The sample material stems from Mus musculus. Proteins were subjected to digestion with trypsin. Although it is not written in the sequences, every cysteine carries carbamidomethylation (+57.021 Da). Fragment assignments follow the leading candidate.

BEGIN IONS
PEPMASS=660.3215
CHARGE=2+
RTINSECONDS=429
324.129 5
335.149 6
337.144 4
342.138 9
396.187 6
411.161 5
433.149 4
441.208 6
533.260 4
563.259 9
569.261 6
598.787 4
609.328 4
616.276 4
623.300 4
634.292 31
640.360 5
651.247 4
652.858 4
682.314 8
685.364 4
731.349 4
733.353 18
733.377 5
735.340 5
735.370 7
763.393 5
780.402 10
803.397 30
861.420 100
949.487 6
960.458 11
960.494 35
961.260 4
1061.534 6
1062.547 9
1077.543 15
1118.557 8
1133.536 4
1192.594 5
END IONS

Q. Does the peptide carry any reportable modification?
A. No, none.

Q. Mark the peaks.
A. y2 (335.149); y4 (563.259); y5 (634.292); y6 (733.377); y8 (861.420); y9 (960.494); y10 (1061.534); y11 (1118.557); y3-NH3 (433.149); y5-H2O (616.276); b4-H2O (342.138); b5-H2O (441.208); b7-H2O (569.261)

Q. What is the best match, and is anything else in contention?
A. NSGTVGAVALDCR
Posterior probability: 99%

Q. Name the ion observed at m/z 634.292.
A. m/z 634.292 is labelled y5, which refers to the last 5 residues (ALDCR), charge 1+.

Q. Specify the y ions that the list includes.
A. y2, y4, y5, y6, y8, y9, y10 and y11.

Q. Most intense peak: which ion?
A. m/z 861.420 is identified as y8, representing the last 8 residues (GAVALDCR), charge 1+.